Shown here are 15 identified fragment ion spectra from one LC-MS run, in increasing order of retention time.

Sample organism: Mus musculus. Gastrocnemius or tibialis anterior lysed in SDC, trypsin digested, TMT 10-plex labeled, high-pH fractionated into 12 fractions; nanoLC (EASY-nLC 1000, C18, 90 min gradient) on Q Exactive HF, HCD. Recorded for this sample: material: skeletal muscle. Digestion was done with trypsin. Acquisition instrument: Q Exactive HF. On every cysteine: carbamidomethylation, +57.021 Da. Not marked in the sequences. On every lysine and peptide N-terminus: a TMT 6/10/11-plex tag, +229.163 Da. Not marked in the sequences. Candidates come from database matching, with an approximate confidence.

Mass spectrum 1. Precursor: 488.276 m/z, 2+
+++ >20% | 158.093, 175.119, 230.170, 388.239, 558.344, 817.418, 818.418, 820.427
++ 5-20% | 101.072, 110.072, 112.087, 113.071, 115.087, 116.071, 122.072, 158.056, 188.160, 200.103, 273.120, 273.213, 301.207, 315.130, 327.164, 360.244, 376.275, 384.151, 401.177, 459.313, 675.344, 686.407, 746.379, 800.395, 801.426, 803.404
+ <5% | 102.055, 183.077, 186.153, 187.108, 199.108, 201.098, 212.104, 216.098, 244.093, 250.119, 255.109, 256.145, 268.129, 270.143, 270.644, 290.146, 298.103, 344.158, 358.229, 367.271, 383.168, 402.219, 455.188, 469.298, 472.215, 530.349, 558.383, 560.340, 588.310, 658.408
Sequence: ASVAQDR - 0.95
PTMs: only the fixed ones
Formula: C37[13C]4H71N12[15N]O14
Annotated peaks:
101.07,Imm-Q
112.09,Imm-R-NH3
158.09,y1-NH3
175.12,y1
187.11,internal-SV
200.10,internal-AQ
216.10,internal-QD-CO
230.17,tag ion
244.09,internal-QD
273.12,y2-NH3
273.21,a1
290.15,y2
301.21,b1
315.13,internal-AQD
360.24,a2
388.24,b2
401.18,y3-NH3
459.31,a3
469.30,b3-H2O
472.22,y4-NH3
530.35,a4
558.34,b4
588.31,y5
658.41,a5
675.34,y6
686.41,b5
801.43,b6

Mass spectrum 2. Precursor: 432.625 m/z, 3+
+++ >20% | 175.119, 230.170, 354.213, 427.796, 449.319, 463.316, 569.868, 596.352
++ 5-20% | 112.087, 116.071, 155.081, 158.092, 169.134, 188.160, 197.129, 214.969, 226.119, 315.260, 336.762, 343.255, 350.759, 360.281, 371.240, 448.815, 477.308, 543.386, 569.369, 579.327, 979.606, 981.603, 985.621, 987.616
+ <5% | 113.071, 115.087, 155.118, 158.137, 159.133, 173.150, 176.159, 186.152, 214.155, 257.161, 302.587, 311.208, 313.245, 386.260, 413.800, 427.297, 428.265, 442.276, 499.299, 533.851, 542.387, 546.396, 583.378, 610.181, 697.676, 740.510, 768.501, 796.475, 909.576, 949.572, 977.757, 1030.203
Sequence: LKPGAPVR - 0.99
PTMs: only the fixed ones
Formula: C54[13C]8H108N14[15N]2O13
Annotated peaks:
112.09,Imm-R-NH3
155.08,internal-PG
158.09,y1-NH3
169.13,internal-PV-CO
175.12,y1
197.13,internal-PV
226.12,internal-PGA
230.17,tag ion
257.16,y2-NH3
315.26,a1
343.26,b1
350.76,b2 2+
354.21,y3-NH3
371.24,y3
427.80,b4 2+
442.28,y4
463.32,b5 2+
477.31,y7 2+
499.30,y5
579.33,y6-NH3
583.38,internal-KPGA
596.35,y6

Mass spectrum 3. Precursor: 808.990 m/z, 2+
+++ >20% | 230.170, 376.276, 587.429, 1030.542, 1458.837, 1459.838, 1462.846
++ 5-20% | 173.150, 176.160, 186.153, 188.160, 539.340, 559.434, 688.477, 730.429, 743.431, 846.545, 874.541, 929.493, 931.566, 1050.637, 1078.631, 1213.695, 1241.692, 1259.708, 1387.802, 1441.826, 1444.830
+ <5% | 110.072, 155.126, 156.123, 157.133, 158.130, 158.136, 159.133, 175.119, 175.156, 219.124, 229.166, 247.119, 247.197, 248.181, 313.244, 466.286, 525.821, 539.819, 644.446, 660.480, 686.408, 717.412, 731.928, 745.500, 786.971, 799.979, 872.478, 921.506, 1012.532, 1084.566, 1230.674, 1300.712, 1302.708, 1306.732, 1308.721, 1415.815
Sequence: KTGEGFYK - 0.99
PTMs: only the fixed ones
Formula: C67[13C]12H124N13[15N]3O19
Annotated peaks:
230.17,tag ion
376.28,y1
466.29,b5 2+
539.34,y2
539.82,b6 2+
559.43,a1
587.43,b1
660.48,a2
686.41,y3
688.48,b2
743.43,y4
745.50,b3
799.98,parent-H2O 2+
846.55,a4
872.48,y5
874.54,b4
929.49,y6
931.57,b5
1012.53,y7-H2O
1030.54,y7
1050.64,a6
1078.63,b6
1213.70,a7
1241.69,b7

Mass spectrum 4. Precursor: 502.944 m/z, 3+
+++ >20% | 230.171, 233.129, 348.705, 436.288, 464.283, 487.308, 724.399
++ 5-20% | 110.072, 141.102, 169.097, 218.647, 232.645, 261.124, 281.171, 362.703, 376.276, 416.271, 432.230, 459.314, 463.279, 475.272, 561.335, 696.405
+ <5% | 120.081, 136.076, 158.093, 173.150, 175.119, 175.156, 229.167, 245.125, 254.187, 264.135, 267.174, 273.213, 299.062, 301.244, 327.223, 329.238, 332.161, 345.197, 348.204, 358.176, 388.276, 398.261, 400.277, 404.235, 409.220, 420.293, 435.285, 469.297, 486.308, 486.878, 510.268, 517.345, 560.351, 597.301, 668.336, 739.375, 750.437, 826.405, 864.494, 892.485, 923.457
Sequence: VSAPPSAASTFSR - 0.99
PTMs: only the fixed ones
Formula: C63[13C]4H108N17[15N]O21
Annotated peaks:
120.08,Imm-F
158.09,y1-NH3
175.12,y1
230.17,tag ion
245.13,y2-NH3
301.24,a1
329.24,b1
388.28,a2
398.26,b2-H2O
409.22,y3
416.27,b2
459.31,a3
469.30,b3-H2O
487.31,b3
510.27,y4
597.30,y5
668.34,y6
739.38,y7
750.44,b6-H2O
826.41,y8
923.46,y9

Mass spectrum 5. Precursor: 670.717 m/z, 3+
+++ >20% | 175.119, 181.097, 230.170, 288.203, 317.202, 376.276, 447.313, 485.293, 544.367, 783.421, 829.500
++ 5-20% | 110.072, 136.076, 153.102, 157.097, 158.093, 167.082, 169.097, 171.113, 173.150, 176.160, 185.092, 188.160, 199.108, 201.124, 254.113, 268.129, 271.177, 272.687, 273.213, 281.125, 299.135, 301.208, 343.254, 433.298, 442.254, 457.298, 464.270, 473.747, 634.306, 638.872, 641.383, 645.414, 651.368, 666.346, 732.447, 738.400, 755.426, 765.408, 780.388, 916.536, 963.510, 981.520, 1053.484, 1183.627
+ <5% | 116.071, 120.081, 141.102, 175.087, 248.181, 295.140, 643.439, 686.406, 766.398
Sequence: SPAPSNPTLSPSTPAK - 0.99
PTMs: only the fixed ones
Formula: C83[13C]8H150N20[15N]2O28
Annotated peaks:
141.10,internal-PA-CO
157.10,internal-PS-CO
167.08,internal-PS-H2O
169.10,internal-PA
171.11,internal-PT-CO
181.10,internal-PT-H2O
185.09,internal-PS
199.11,internal-PT
201.12,internal-LS
230.17,tag ion
272.69,y3 2+
281.13,internal-PSN-H2O
299.14,internal-PSN
317.20,b1
376.28,y1
447.31,y2
457.30,a3
485.29,b3
544.37,y3
645.41,y4
651.37,b5-H2O
732.45,y5
755.43,a6
765.41,b6-H2O
766.40,b6-NH3
783.42,b6
829.50,y6
916.54,y7
963.51,b8-H2O
981.52,b8

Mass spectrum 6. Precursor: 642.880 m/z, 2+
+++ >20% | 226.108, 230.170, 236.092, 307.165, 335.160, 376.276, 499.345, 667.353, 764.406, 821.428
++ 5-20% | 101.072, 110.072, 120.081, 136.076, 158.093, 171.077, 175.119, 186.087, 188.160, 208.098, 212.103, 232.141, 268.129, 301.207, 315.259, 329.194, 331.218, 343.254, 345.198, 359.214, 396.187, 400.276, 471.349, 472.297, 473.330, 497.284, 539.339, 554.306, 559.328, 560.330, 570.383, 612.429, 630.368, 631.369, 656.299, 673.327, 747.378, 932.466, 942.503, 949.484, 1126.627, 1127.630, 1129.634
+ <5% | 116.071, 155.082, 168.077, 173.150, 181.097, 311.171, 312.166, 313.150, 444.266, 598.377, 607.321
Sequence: LGVIPNTEGR - 0.99
PTMs: only the fixed ones
Formula: C53[13C]4H98N15[15N]O17
Annotated peaks:
158.09,y1-NH3
175.12,y1
230.17,tag ion
232.14,y2
315.26,a1
343.25,b1
400.28,b2
471.35,a3
499.35,b3
612.43,b4
656.30,y6-NH3
673.33,y6
942.50,y9

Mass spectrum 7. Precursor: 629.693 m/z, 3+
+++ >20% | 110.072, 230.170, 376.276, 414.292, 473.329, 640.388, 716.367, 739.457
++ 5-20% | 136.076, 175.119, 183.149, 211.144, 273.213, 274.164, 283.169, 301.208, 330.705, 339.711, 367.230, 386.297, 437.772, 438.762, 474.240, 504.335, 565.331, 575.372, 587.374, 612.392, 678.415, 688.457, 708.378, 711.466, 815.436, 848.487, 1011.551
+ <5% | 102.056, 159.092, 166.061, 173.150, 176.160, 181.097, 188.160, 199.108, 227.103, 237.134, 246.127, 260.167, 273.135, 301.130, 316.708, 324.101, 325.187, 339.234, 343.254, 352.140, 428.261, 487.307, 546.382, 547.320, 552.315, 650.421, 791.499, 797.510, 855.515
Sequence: ALPEVHYCLAQK - 0.99
PTMs: only the fixed ones
Formula: C80[13C]8H141N19[15N]2O22S
Annotated peaks:
102.06,Imm-E
110.07,Imm-H
136.08,Imm-Y
183.15,internal-LP-CO
199.11,internal-PE-CO
211.14,internal-LP
227.10,internal-PE
230.17,tag ion
237.13,internal-VH
273.14,internal-HY-CO
273.21,a1
301.13,internal-HY
301.21,b1
324.10,internal-YC
376.28,y1
386.30,a2
414.29,b2
438.76,b6 2+
487.31,y2-NH3
504.34,y2
575.37,y3
612.39,a4
640.39,b4
688.46,y4
711.47,a5
739.46,b5
848.49,y5
1011.55,y6

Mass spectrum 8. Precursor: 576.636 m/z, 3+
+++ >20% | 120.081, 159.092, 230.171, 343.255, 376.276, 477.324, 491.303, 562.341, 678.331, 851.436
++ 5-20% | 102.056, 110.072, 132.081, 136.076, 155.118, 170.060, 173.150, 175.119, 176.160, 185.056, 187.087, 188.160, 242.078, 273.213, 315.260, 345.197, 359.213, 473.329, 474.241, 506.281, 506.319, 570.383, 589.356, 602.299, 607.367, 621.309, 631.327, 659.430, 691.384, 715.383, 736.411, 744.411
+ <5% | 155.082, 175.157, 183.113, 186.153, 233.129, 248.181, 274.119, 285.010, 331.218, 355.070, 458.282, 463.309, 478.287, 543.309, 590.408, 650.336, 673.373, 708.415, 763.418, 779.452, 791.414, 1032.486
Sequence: LYTEDWEADK - 0.99
PTMs: only the fixed ones
Formula: C73[13C]8H120N14[15N]2O25
Annotated peaks:
102.06,Imm-E
136.08,Imm-Y
159.09,Imm-W
230.17,tag ion
315.26,a1
343.26,b1
376.28,y1
491.30,y2
506.32,b2
562.34,y3
589.36,b3-H2O
607.37,b3
673.37,y4-H2O
691.38,y4
708.42,a4
736.41,b4
851.44,b5

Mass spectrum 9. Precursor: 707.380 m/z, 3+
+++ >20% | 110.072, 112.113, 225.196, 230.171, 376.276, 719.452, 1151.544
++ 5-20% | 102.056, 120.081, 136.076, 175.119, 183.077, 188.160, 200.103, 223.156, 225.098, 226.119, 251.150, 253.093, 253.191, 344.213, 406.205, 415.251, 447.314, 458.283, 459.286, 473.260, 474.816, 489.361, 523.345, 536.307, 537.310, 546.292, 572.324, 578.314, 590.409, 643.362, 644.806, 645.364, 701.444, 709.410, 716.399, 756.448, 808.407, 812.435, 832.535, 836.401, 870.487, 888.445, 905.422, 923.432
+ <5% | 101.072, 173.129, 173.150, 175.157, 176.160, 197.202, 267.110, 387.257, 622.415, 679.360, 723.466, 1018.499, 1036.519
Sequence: NAYEESLDHLETLK - 0.99
PTMs: only the fixed ones
Formula: C88[13C]8H152N20[15N]2O31
Annotated peaks:
102.06,Imm-E
110.07,Imm-H
136.08,Imm-Y
223.16,internal-HL-CO
225.10,internal-DH-CO
230.17,tag ion
251.15,internal-HL
253.09,internal-DH
344.21,b1
376.28,y1
387.26,a2
415.25,b2
489.36,y2
578.31,b3
590.41,y3
644.81,b9 2+
701.44,y4-H2O
719.45,y4
808.41,a5
832.54,y5
836.40,b5
905.42,b6-H2O
923.43,b6
1018.50,b7-H2O
1036.52,b7
1151.54,b8

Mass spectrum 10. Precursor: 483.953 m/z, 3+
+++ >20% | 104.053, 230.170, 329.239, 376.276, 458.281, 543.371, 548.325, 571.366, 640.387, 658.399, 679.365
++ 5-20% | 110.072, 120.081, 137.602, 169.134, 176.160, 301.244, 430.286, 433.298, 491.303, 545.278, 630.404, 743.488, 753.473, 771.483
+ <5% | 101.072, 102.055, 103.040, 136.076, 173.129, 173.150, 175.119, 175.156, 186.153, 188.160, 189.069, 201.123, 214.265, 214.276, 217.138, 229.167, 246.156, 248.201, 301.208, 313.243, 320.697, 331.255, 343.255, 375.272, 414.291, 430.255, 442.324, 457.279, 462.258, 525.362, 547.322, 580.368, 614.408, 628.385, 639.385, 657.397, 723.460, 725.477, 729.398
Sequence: VELSLMGDK - 0.99
PTMs: only the fixed ones
Formula: C58[13C]8H114N12[15N]2O19S
Annotated peaks:
102.06,Imm-E
104.05,Imm-M
173.13,internal-LS-CO
189.07,internal-MG
201.12,internal-LS
230.17,tag ion
246.16,y2 2+
301.24,a1
329.24,b1
376.28,y1
430.29,a2
458.28,b2
491.30,y2
543.37,a3
548.33,y3
571.37,b3
630.40,a4
640.39,b4-H2O
658.40,b4
679.37,y4
743.49,a5
753.47,b5-H2O
771.48,b5

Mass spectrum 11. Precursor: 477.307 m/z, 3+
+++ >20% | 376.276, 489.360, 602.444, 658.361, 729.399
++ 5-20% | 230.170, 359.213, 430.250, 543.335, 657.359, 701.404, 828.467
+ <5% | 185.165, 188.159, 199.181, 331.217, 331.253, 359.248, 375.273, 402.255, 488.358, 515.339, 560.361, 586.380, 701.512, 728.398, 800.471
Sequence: EALDAVLIK - 0.99
PTMs: only the fixed ones
Formula: C60[13C]8H118N12[15N]2O18
Annotated peaks:
230.17,tag ion
331.22,a1
359.21,b1
359.25,y1-NH3
376.28,y1
402.26,a2
430.25,b2
489.36,y2
515.34,a3
543.34,b3
602.44,y3
658.36,b4
701.40,a5
701.51,y4
729.40,b5
800.47,a6
828.47,b6

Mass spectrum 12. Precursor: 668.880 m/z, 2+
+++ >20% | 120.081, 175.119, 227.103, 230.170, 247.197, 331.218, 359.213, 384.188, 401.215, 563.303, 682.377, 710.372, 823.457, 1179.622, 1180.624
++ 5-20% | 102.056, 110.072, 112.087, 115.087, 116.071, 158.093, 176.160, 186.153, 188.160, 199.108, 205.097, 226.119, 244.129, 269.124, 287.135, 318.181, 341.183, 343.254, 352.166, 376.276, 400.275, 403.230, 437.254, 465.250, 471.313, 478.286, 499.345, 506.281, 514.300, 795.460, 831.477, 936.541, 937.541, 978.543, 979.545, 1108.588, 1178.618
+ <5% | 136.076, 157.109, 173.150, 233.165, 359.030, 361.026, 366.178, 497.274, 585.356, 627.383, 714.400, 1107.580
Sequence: EFGFIIPER - 0.99
PTMs: only the fixed ones
Formula: C61[13C]4H98N13[15N]O16
Annotated peaks:
102.06,Imm-E
112.09,Imm-R-NH3
120.08,Imm-F
157.11,y1-H2O
158.09,y1-NH3
175.12,y1
199.11,internal-PE-CO
205.10,internal-FG
227.10,internal-PE
230.17,tag ion
287.14,y2-NH3
318.18,internal-GFI
331.22,a1
352.17,internal-FGF
359.21,b1
384.19,y3-NH3
401.22,y3
465.25,internal-FGFI
478.29,a2
497.27,y4-NH3
506.28,b2
514.30,y4
563.30,b3
627.38,y5
682.38,a4
710.37,b4
795.46,a5
823.46,b5
831.48,y7
936.54,b6
937.54,b6 M+1
978.54,y8
979.55,y8 M+1

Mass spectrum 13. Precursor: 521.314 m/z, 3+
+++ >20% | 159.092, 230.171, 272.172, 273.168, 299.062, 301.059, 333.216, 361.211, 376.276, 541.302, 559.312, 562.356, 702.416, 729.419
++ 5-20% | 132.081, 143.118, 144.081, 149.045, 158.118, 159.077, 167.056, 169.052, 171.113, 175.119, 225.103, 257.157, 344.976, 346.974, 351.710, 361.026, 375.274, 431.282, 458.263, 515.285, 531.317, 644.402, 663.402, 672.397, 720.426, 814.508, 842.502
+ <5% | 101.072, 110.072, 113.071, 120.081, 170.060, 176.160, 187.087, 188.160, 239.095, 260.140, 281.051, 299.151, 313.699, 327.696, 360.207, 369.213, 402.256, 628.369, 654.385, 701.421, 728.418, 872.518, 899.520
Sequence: MPTLGLGTWK - 0.99
PTMs: only the fixed ones
Formula: C67[13C]8H122N14[15N]2O17S
Annotated peaks:
143.12,internal-LG-CO
159.08,internal-GT
159.09,Imm-W
171.11,internal-LG
230.17,tag ion
273.17,y2-NH3 2+
333.22,a1
351.71,y4-H2O 2+
361.21,b1
369.21,internal-PTLG
376.28,y1
458.26,b2
531.32,a3
541.30,b3-H2O
559.31,b3
562.36,y2
644.40,a4
654.39,b4-H2O
663.40,y3
672.40,b4
701.42,a5
702.42,y4-H2O
720.43,y4
729.42,b5
814.51,a6
842.50,b6
872.52,y6-H2O
899.52,b7

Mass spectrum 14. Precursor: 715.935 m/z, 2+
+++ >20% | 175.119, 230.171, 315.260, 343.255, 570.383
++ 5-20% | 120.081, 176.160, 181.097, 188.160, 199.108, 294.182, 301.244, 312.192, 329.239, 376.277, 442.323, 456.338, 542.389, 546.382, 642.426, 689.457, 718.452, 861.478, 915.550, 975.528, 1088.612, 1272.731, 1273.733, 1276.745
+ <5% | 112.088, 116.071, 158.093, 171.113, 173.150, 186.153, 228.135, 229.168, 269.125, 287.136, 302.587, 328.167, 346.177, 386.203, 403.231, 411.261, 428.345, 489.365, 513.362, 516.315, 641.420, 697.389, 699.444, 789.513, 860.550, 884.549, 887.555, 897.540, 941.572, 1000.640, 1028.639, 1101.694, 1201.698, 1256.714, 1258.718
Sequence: LLNFPTIVER - 0.99
PTMs: only the fixed ones
Formula: C64[13C]4H112N15[15N]O17
Annotated peaks:
112.09,Imm-R-NH3
120.08,Imm-F
158.09,y1-NH3
171.11,internal-PT-CO
175.12,y1
181.10,internal-PT-H2O
199.11,internal-PT
228.14,internal-LN
230.17,tag ion
287.14,y2-NH3
294.18,internal-PTI-H2O
312.19,internal-PTI
315.26,a1
328.17,internal-FPT-H2O
343.26,b1
346.18,internal-FPT
386.20,y3-NH3
403.23,y3
411.26,internal-PTIV
428.35,a2
456.34,b2
516.32,y4
542.39,a3
570.38,b3
697.39,y6-NH3
699.44,b4-H2O
861.48,y7
887.56,a6
897.54,b6-H2O
915.55,b6
975.53,y8
1000.64,a7
1028.64,b7
1088.61,y9

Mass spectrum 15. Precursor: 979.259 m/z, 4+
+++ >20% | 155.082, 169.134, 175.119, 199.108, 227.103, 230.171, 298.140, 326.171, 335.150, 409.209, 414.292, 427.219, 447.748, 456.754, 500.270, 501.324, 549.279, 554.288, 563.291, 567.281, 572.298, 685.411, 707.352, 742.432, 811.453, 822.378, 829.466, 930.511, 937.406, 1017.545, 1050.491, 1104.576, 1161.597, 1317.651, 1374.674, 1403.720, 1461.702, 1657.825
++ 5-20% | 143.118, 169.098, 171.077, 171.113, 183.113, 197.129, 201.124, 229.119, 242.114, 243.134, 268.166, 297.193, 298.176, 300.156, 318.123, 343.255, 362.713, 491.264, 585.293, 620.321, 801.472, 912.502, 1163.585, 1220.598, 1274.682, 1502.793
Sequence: LASPSGSTSSGLEVVAPEVTSAPVSGPGILDDSATICR - 0.99
PTMs: only the fixed ones
Formula: C163[13C]4H278N43[15N]O61S
Annotated peaks:
143.12,internal-GL-CO
155.08,internal-GP
169.10,internal-AP
169.13,internal-PV-CO
171.11,internal-GL
175.12,y1
183.11,internal-VT-H2O
197.13,internal-PV
199.11,internal-PE-CO
201.12,internal-VT
227.10,internal-PE
229.12,internal-EV
230.17,tag ion
242.11,internal-PSG
243.13,internal-LE
268.17,internal-VAP
298.14,internal-APE
300.16,internal-GLE
318.12,y2-NH3
326.17,internal-PEV
335.15,y2
343.26,b1
414.29,b2
427.22,internal-PEVT
501.32,b3
549.28,y4
585.29,internal-PEVTSA
620.32,y5
685.41,b5
707.35,y6
742.43,b6
801.47,a7
811.45,b7-H2O
822.38,y7
829.47,b7
912.50,b8-H2O
930.51,b8
937.41,y8
1017.55,b9
1050.49,y9
1104.58,b10
1161.60,b11
1163.59,y10
1220.60,y11
1274.68,b12
1317.65,y12
1374.67,y13
1403.72,b13
1461.70,y14
1502.79,b14
1657.83,y16